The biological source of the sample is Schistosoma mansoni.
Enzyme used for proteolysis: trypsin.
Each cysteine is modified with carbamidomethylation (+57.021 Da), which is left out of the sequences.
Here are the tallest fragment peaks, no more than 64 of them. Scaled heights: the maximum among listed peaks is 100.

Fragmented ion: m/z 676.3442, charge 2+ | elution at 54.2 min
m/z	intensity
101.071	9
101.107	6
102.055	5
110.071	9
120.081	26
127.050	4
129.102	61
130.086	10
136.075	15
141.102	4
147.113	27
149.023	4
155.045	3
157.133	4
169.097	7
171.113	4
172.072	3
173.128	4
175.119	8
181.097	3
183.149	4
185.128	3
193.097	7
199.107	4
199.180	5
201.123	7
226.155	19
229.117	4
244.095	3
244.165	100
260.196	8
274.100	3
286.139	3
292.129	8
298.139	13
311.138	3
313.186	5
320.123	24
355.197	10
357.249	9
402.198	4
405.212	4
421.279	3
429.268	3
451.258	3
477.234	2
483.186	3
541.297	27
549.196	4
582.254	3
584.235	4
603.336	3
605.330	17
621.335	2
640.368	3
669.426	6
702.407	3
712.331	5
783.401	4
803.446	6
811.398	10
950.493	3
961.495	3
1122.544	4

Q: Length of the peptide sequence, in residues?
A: 12 residues long.

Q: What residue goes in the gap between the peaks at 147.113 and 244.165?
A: A difference of 97.052 is observed; it matches proline (P), residue mass 97.053.

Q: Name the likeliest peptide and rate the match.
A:
1. KTGDFYVPAEPK, probability 0.90

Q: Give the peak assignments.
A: 101.107 -> a1 | 102.055 -> immonium E | 120.081 -> immonium F | 129.102 -> y1-H2O | 130.086 -> y1-NH3 | 136.075 -> immonium Y | 141.102 -> int. PA-CO | 147.113 -> y1 | 169.097 -> int. PA | 226.155 -> y2-H2O | 244.165 -> y2 | 298.139 -> int. PAE | 311.138 -> int. FY | 320.123 -> int. GDF | 355.197 -> y3-H2O | 402.198 -> b4 | 483.186 -> int. GDFY | 541.297 -> y5 | 640.368 -> y6 | 712.331 -> b6 | 783.401 -> a7 | 811.398 -> b7 | 950.493 -> y8 | 1122.544 -> y10